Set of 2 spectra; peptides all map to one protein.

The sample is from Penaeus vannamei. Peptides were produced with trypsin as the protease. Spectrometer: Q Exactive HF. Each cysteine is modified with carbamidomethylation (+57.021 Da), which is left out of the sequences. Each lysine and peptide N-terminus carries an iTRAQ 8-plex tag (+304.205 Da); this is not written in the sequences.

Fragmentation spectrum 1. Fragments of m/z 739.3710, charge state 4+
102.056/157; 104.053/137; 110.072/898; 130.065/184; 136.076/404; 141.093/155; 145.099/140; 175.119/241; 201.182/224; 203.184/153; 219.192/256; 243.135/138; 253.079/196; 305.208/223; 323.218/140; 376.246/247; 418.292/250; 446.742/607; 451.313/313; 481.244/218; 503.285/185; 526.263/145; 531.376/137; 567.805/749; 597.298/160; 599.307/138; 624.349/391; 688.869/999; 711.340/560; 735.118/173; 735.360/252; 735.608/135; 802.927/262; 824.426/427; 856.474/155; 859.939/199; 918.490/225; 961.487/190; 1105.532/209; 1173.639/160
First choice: RSQTDLELEVENMGSHLNAYTSR (confidence 99%)
Peak annotations: {"b9²⁺": 688.869, "Imm-H": 110.072, "b7²⁺": 567.805, "b5²⁺": 446.742, "y6": 711.340, "y7": 824.426, "Imm-Y": 136.076, "b8²⁺": 624.349, "b11²⁺": 802.927, "y1": 175.119, "y8²⁺": 481.244, "y10": 1105.532, "b12²⁺": 859.939, "y8": 961.487, "b6²⁺": 503.285, "p-NH3⁴⁺": 735.118, "y5": 597.298, "Imm-E": 102.056, "y4": 526.263, "internal-LE": 243.135, "Imm-M": 104.053}

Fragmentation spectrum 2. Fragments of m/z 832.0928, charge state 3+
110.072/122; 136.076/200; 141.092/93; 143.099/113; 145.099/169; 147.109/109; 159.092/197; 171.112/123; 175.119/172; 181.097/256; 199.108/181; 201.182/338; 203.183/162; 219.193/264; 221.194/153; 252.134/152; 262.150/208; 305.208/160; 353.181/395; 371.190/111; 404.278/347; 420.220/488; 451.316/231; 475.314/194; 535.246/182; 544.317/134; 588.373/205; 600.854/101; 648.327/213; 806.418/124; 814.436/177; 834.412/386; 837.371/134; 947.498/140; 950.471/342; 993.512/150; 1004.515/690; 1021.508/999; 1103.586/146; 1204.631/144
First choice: VASEDSGAPTATVGLWIDTGSR (confidence 99%)
Peak annotations: {"b8": 1021.508, "y9": 1004.515, "y4": 420.220, "y7": 834.412, "b1": 404.278, "b7": 950.471, "internal-PT-H2O": 181.097, "y6": 648.327, "y2": 262.150, "Imm-W": 159.092, "b2": 475.314, "y5": 535.246, "internal-PT": 199.108, "y1": 175.119, "a8": 993.512, "y10": 1103.586, "y11": 1204.631, "y8": 947.498, "b5": 806.418, "internal-GL": 171.112, "internal-PTAT": 371.190}

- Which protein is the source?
  Mitochondrial-processing peptidase subunit beta (C7M84_006669, A0A3R7STU0).

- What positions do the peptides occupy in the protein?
  VASEDSGAPTATVGLWIDTGSR (57-78), RSQTDLELEVENMGSHLNAYTSR (102-124).

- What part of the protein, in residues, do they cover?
  45 of 477 residues, which is 9%.